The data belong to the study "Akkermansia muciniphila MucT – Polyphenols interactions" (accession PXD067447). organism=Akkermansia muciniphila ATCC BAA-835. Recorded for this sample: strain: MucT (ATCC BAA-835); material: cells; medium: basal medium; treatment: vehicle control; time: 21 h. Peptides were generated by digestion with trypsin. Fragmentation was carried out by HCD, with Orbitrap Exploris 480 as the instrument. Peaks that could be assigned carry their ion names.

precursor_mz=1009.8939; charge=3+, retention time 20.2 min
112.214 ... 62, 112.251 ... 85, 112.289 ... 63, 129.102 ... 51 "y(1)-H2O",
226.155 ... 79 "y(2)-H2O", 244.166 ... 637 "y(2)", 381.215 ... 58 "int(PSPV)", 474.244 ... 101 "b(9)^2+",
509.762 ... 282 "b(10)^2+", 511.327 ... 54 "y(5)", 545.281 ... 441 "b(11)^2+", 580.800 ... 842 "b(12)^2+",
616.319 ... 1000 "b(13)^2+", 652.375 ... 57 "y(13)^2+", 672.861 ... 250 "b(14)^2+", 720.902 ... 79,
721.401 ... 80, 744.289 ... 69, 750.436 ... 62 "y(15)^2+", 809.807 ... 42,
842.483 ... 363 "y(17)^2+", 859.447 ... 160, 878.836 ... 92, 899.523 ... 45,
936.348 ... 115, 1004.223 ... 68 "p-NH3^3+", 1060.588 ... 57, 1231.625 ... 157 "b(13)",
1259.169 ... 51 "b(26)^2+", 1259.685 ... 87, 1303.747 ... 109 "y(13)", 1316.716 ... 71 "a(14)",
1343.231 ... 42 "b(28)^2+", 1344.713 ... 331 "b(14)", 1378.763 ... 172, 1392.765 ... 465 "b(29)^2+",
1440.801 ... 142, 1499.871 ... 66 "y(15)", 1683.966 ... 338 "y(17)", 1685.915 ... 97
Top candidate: RHAPATAQNAAAAIPSPVPATRPAQAPAVPK - probable, 90%
Modified residues: none | Share of listed intensity explained: 81% | Bonds covered: 11 of 30 | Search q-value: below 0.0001 | From protein: Serine/threonine protein kinase (Amuc_0196, B2UM91) | Protein positions: 346-376 | Species: Akkermansia muciniphila | Residues the ladder does not order: R1-N9, P15-S16, P17-V18, P19-A26, P27-A28, P30-K31